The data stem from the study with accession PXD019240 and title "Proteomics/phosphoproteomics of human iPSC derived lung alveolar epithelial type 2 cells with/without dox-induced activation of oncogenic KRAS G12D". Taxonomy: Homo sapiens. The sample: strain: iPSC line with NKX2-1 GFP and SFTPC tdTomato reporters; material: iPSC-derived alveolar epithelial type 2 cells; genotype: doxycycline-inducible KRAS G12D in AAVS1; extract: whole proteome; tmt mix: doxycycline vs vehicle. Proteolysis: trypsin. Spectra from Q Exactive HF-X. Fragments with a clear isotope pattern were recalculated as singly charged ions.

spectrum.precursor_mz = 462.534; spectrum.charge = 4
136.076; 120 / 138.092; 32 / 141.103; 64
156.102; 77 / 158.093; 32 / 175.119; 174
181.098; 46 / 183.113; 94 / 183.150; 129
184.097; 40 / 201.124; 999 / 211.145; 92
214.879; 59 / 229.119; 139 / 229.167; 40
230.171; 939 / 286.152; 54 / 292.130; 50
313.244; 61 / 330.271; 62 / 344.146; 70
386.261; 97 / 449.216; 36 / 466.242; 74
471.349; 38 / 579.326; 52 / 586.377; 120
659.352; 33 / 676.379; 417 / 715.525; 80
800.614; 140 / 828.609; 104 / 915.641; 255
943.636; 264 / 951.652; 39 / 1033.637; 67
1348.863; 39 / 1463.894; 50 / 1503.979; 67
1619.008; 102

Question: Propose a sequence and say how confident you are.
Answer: DLDLK(tmt)K(tmt)PIYQR
How sure: 0.99

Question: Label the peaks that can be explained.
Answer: 175.119 y1, 466.242 y3, 579.326 y4, 676.379 y5, 1033.637 y6, 1503.979 y8, 1619.008 y9, 229.119 b2, 344.146 b3, 586.377 b6 2+, 158.093 y1-NH3, 286.152 y2-NH3, 449.216 y3-NH3, 659.352 y5-NH3, 201.124 a2, 183.150 internal-PI-CO, 211.145 internal-PI, 292.130 internal-YQ, 471.349 internal-LK(tmt), 715.525 internal-K(tmt)K(tmt), 828.609 internal-LK(tmt)K(tmt), 943.636 internal-DLK(tmt)K(tmt), 136.076 Imm-Y, 230.171 intact tag

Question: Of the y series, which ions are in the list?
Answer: y1, y3, y4, y5, y6, y8 and y9.

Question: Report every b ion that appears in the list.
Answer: b2, b3 and b6.

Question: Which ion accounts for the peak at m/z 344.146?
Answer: It is b3 at m/z 344.146: the first 3 residues (DLD), charge 1+.